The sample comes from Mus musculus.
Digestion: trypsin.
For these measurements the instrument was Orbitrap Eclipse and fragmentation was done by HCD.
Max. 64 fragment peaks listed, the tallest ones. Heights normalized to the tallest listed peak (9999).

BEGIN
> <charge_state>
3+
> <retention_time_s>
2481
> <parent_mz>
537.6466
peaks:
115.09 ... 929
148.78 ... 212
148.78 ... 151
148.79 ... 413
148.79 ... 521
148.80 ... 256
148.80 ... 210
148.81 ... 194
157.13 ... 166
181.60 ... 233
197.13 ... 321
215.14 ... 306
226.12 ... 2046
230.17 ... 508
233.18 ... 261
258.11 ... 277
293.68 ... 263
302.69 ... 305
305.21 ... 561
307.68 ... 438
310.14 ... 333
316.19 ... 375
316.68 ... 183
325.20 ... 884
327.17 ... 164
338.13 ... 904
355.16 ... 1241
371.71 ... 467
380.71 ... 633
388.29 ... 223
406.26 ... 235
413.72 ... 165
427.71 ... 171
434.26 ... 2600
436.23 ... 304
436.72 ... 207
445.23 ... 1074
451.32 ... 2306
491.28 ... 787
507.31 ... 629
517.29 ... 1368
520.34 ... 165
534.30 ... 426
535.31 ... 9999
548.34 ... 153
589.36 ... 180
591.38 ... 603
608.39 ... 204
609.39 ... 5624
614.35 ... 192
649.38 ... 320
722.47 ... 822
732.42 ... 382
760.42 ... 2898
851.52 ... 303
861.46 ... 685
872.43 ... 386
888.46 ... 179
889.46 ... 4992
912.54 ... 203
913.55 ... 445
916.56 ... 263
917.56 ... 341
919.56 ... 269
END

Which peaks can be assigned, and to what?
535.31 b2; 609.39 y3; 889.46 b5; 760.42 b4; 434.26 b1; 451.32 y1; 226.12 int PQ; 517.29 b2-H2O; 355.16 int PQE; 722.47 y4; 861.46 a5; 507.31 a2; 591.38 y3-H2O; 305.21 intact tag; 872.43 b5-NH3; 732.42 a4; 851.52 y5; 258.11 int QE; 406.26 a1; 614.35 b3-H2O; 520.34 y2-H2O; 327.17 int TPQ

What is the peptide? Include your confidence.
(tmtpro)-ETPQEIASK(tmtpro) (99%)